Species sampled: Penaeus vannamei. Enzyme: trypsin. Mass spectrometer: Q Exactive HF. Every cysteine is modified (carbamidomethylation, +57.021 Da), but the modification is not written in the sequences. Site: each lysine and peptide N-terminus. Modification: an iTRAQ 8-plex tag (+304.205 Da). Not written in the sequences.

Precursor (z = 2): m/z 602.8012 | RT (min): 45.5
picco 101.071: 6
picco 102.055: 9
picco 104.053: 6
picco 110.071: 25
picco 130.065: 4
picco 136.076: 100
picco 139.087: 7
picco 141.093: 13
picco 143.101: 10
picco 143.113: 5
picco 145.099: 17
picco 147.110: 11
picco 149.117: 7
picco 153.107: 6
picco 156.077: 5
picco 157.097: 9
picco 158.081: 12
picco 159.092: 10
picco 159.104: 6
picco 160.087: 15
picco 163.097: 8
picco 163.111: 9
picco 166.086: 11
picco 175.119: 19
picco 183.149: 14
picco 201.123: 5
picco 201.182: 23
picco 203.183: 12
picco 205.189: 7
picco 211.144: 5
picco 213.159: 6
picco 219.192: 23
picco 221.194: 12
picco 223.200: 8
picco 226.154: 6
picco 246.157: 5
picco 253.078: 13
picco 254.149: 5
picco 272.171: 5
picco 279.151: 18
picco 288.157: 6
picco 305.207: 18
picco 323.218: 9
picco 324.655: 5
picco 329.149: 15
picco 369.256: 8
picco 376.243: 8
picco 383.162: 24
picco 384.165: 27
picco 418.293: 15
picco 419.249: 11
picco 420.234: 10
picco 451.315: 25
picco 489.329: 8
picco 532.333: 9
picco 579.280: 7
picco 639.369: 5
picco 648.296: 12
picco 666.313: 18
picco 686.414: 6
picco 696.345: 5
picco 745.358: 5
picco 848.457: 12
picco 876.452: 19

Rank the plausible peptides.
NCSPIYF [95%]

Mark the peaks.
136.08 (imm Y); 166.09 (y1); 329.15 (y2); 419.25 (b1); 579.28 (b2); 648.30 (b3-H2O); 666.31 (b3); 745.36 (b4-H2O); 848.46 (a5); 876.45 (b5)

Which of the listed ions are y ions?
y1 and y2.

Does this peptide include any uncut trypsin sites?
The peptide contains none.